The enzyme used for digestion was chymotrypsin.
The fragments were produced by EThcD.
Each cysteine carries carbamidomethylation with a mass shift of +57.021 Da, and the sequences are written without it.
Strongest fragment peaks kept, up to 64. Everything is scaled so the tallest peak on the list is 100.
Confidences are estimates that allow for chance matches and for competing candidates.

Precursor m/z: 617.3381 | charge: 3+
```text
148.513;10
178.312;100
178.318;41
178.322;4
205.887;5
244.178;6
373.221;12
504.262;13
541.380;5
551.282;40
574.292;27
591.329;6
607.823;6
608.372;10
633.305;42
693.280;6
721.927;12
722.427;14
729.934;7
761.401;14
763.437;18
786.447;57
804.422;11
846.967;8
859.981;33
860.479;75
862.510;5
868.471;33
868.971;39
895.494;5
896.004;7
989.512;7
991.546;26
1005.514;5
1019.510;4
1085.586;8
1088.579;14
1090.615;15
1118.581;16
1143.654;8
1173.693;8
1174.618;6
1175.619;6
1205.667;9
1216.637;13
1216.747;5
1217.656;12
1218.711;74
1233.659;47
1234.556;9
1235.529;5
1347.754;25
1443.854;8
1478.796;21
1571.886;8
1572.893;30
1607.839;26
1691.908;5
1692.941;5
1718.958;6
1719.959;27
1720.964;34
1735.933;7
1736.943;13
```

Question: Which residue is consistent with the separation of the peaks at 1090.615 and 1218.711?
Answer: Peak-to-peak difference 128.096; matches lysine (K), residue mass 128.095.

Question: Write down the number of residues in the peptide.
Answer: The peptide is 15 residues long.

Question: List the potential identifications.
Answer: DFELIKVEVKEMEKL
How sure: very high, 99%

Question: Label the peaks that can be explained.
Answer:
- 244.178: z2
- 373.221: z3
- 504.262: z4
- 633.305: z5
- 721.927: z12^2
- 722.427: z12^2 isotope
- 729.934: y12^2
- 761.401: z6
- 763.437: c6
- 786.447: z13^2
- 804.422: c13^2
- 859.981: z14^2
- 862.510: c7
- 868.471: c14^2
- 868.971: c14^2 isotope
- 989.512: z8
- 991.546: c8
- 1088.579: z9
- 1090.615: c9
- 1218.711: c10
- 1347.754: c11
- 1443.854: z12+H
- 1478.796: c12
- 1571.886: z13
- 1572.893: z13+H
- 1607.839: c13
- 1718.958: z14
- 1719.959: z14+H
- 1720.964: z14+H isotope
- 1735.933: c14
- 1736.943: c14 isotope

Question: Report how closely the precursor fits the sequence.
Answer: The theoretical m/z is 617.3375, which gives an error of +1.0 ppm.

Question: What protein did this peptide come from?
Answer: Olfactomedin-4 (OLFM4, Q6UX06), residues 155 to 169.

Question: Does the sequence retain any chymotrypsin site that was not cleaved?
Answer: Missed cleavages: 2; C-terminal to F2 and L4.